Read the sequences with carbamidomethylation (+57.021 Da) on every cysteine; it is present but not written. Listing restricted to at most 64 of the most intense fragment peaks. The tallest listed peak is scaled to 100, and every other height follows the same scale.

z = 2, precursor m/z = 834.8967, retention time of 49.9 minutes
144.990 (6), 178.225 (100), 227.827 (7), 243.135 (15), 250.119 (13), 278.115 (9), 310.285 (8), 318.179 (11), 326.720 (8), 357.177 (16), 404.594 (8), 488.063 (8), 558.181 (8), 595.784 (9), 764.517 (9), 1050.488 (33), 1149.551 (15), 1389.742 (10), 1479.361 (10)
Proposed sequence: IENYVFNEENVGNK (very likely)
Calculated monoisotopic mass: 1667.7791 Da
Mass error: -0.2 ppm
Share of listed intensity explained: 30%
Backbone bonds with an ion: 5 of 13
Species: Plasmodium berghei
Residues whose order the peaks leave open: I1-E2, F6-V11, G12-K14
Assigned peaks: y3 at 318.179; y9 at 1050.488; y10 at 1149.551; b2 at 243.135; b3 at 357.177

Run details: The biological material was derived from Plasmodium berghei ANKA. Digestion enzyme: trypsin. Acquisition instrument: Orbitrap Fusion Lumos.